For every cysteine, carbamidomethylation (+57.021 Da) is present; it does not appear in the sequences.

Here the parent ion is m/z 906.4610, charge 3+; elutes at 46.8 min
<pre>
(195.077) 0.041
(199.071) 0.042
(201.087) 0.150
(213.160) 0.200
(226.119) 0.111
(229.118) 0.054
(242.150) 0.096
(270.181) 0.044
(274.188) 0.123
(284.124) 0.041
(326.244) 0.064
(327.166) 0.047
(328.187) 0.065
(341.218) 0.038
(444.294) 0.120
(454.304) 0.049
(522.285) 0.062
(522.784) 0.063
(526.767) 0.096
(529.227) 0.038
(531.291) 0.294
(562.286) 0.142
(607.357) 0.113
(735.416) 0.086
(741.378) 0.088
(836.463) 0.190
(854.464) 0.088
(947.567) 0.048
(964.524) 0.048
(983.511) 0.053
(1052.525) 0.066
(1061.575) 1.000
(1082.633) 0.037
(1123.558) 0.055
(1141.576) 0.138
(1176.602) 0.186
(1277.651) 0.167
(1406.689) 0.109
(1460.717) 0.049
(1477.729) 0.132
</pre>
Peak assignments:
| m/z | ion |
|---|---|
| 274.188 | y2 +VR |
| 444.294 | y4 +GI |
| 607.357 | y5 +Y |
| 735.416 | y6 +Q |
| 836.463 | y7 +T |
| 964.524 | y8 +Q |
| 1061.575 | y9 +P |
| 531.291 | y9^2+ |
| 1176.602 | y10 +D |
| 1277.651 | y11 +T |
| 1406.689 | y12 +E |
| 1477.729 | y13 +A |
| 213.160 | b2 +IV |
| 326.244 | b3 +L |
| 454.304 | b4 +Q |
| 741.378 | b7 +GN[+0.9840]D |
| 854.464 | b8 +I |
| 983.511 | b9 +E |
| 1141.576 | b11 +SA |
| 522.285 | y9-H2O^2+ |
| 1052.525 | b10-H2O |
| 1123.558 | b11-H2O |
| 201.087 | int AE |
| 226.119 | int PQ |
| 229.118 | int DI |
| 242.150 | int LQ |
| 270.181 | int GIV |
| 327.166 | int PQT |
| 341.218 | int VLQ |
| 522.784 | y9-H2O^2+ isotope |
Sequence: IVLQGN[+0.9840]DIESAVAETDPQTQYGIVR
Assignment confidence: 85%
Lower-ranked matches: IVLQ[+0.9840]GNDIESAVAETDPQTQYGIVR 10%
PTMs: deamidation on N6; Formula: C117H189N31O43; Mass error: +2.1 ppm; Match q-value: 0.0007; Measured neutral mass: 2716.361 Da; Order taken from the database: I1-V2, G5-D7, S10-A11, G22-I23, V24-R25

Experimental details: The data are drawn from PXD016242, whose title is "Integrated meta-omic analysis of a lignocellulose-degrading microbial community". The proteins underwent trypsin digestion. Measured on Q Exactive (HCD).